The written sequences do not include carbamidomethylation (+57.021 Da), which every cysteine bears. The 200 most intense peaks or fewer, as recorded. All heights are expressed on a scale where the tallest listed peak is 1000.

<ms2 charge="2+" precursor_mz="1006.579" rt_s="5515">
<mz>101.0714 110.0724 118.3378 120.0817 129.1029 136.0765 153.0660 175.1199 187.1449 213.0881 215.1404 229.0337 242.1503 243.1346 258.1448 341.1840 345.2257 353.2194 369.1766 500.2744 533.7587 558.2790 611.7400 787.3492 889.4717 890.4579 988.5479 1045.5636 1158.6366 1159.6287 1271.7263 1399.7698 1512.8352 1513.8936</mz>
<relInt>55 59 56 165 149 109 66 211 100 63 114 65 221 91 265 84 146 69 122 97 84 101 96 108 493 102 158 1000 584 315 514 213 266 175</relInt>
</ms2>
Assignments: y1 +R 175.12; y3 +GL 345.23; y9 889.47; y10 +V 988.55; y11 +G 1045.56; y12 +I 1158.64; y13 +I 1271.73; y14 +Q 1399.77; b2 +LE 243.13; b5 +TGV 500.27; a2 215.14; int LQ 242.15; int TGV 258.14; Imm-Q 101.07
Ranking:
#1 LETGVLQIIGVGTGISEGLR [very high, 99%]
Modified residues: none
Calculated mass: 2011.1314 Da
Bonds covered: 10 of 19
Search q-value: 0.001
From protein: Cell division protein FtsA (ftsA, A0AA87NKH5)
Neutral mass: 2011.143 Da

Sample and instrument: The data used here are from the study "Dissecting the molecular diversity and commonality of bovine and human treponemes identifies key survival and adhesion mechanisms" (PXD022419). Sample conditions: organism: Treponema sp. T19; material: cell pellet. Proteins were subjected to digestion with trypsin. Run on Q Exactive.